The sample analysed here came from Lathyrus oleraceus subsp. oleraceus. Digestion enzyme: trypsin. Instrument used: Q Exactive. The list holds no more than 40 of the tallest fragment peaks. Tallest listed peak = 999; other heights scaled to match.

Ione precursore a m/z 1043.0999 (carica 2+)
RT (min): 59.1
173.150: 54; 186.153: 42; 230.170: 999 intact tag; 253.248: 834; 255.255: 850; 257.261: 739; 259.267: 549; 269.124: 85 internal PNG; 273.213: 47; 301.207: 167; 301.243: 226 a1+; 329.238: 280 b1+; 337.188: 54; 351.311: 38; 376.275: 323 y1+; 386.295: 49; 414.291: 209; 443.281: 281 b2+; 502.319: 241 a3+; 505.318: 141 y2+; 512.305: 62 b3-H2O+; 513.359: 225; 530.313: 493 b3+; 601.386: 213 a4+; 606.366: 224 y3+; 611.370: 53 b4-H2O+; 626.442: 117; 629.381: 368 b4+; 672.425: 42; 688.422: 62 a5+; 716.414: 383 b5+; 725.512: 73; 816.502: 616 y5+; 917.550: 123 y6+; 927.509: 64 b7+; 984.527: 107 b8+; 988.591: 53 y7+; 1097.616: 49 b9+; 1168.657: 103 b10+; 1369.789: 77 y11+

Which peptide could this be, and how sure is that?
[+229.1629]-VNSVSPNGLATPLTEK[+229.1629] - 99%

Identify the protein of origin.
Short-chain alcohol dehydrogenase A (sadA, Q76KV8, Pisum sativum), residues 200 to 215; it is shared, with other genes numbering 8.

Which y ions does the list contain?
y1, y2, y3, y5, y6, y7 and y11.

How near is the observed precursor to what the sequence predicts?
Theoretical m/z 1043.1014; mass error -1.5 ppm.

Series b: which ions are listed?
b1, b2, b3, b4, b5, b7, b8, b9 and b10.